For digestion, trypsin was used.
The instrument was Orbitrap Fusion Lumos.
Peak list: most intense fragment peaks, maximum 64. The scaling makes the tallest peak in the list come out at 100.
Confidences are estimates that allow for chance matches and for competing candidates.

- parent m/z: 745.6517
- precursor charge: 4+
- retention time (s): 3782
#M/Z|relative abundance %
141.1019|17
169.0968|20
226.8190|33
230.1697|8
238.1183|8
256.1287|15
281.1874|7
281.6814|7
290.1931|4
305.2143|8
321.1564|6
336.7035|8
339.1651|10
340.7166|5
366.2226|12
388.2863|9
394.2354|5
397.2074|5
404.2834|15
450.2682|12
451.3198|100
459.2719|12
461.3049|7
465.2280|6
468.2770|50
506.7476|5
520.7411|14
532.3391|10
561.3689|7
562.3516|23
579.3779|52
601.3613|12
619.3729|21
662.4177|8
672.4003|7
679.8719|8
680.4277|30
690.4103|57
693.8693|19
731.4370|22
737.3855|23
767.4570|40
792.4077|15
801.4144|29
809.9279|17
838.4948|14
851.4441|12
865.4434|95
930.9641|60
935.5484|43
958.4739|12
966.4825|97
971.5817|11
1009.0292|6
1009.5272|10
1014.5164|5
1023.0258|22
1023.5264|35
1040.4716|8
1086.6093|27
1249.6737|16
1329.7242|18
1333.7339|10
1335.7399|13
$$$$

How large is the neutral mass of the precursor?
2978.578 Da, where the mass equals 4 times (m/z − 1.00728).

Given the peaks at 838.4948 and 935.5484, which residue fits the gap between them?
Peak-to-peak difference 97.0536; matches proline (P), residue mass 97.0528.

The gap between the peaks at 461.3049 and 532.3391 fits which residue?
The gap equals 71.0342 and corresponds to alanine (A), which has a residue mass of 71.0371.

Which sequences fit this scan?
(tmtpro)-VGASAPAIDYHSQQMALPASTQK(tmtpro)
Probability: 0.99

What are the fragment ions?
[(451.3198, "y1"), (966.4825, "b16(2+)"), (865.4434, "b14(2+)"), (930.9641, "b15(2+)"), (690.4103, "b5"), (579.3779, "y2"), (468.2770, "y6(2+)"), (935.5484, "y6"), (767.4570, "y4"), (1023.5264, "b17(2+) 13C"), (680.4277, "y3"), (801.4144, "b13(2+)"), (1086.6093, "b9"), (562.3516, "y2-NH3"), (737.3855, "b12(2+)"), (1023.0258, "b17(2+)"), (619.3729, "b4"), (169.0968, "int AP"), (693.8693, "b11(2+)"), (141.1019, "int AP-CO"), (1249.6737, "b10"), (256.1287, "int SAP"), (404.2834, "b1"), (792.4077, "b13-H2O(2+)"), (838.4948, "y5"), (601.3613, "b4-H2O"), (459.2719, "y6-H2O(2+)"), (971.5817, "b8"), (532.3391, "b3"), (662.4177, "y3-H2O"), (305.2143, "cleaved tag"), (238.1183, "int SAP-H2O"), (672.4003, "b5-H2O"), (281.6814, "y2-NH3(2+)"), (561.3689, "y2-H2O"), (461.3049, "b2"), (397.2074, "int PAID"), (340.7166, "y3(2+)"), (1014.5164, "b17-NH3(2+)"), (290.1931, "y2(2+)")]

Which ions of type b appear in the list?
b1, b2, b3, b4, b5, b8, b9, b10, b11, b12, b13, b14, b15, b16 and b17.

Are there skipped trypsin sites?
No.

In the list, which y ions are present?
y1, y2, y3, y4, y5 and y6.